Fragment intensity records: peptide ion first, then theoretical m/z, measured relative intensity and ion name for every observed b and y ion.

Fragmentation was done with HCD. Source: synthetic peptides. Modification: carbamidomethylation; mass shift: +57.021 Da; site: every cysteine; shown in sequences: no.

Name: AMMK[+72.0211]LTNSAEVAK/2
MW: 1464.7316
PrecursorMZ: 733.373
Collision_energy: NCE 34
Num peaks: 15
147.113 91 y1
203.085 53 b2
218.150 31 y2
317.218 25 y3
334.125 9 b3
446.261 7 y4
517.298 9 y5
534.241 16 b4
566.814 9 y10++
604.330 20 y6
718.373 25 y7
819.421 100 y8
932.505 99 y9
1132.621 38 y10
1263.661 23 y11

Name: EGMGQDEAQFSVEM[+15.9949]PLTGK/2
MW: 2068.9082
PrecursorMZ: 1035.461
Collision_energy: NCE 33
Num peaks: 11
147.113 14 y1
187.071 13 b2
204.134 27 y2
305.182 33 y3
515.319 100 y5
662.354 13 y6
791.397 14 y7
818.299 11 b8
848.398 12 y15++
977.497 23 y9
1124.566 23 y10

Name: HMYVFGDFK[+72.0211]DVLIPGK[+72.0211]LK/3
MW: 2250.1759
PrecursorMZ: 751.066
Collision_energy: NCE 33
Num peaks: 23
147.113 9 y1
260.197 5 y2
269.107 12 b2
307.697 6 y5++
432.170 10 b3
460.313 3 y3
517.334 9 y4
531.238 15 b4
599.273 3 b9++
614.387 100 y5
656.787 3 b10++
678.307 13 b5
727.471 26 y6
735.328 5 b6
840.555 19 y7
850.355 15 b7
939.624 5 y8
997.424 20 b8
1054.651 15 y9
1197.540 4 b9
1312.567 23 b10
1411.635 10 b11
1524.719 4 b12

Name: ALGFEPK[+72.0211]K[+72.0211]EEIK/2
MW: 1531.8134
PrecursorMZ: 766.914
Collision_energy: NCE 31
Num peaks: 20
147.113 23 y1
185.128 31 b2
242.150 23 b3
260.197 13 y2
389.218 17 b4
408.219 1 b7++
508.277 37 b8++
508.287 37 y7++
518.261 14 b5
674.853 2 y10++
718.398 21 y5
731.395 3 y11++
918.514 11 y6
1015.546 100 b8
1015.567 100 y7
1144.589 13 b9
1144.610 13 y8
1291.678 4 y9
1348.699 19 y10
1386.715 1 b11

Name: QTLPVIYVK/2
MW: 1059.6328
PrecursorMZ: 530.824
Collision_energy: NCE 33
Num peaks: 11
147.113 42 y1
230.114 17 b2
246.181 19 y2
343.198 5 b3
359.729 44 y6++
409.245 32 y3
522.329 46 y4
621.397 16 y5
718.450 100 y6
831.534 22 y7
932.582 6 y8

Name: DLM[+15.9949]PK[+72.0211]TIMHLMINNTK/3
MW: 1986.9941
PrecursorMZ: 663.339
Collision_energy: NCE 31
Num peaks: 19
147.113 32 y1
229.118 48 b2
248.160 21 y2
362.203 14 y3
376.154 29 b3
476.246 24 y4
589.330 29 y5
658.347 4 y11++
673.323 2 b5
720.371 27 y6
758.405 5 y12++
806.931 100 y13++
833.455 20 y7
870.928 2 b14++
970.514 16 y8
1101.554 16 y9
1155.554 1 b9
1214.638 3 y10
1315.686 7 y11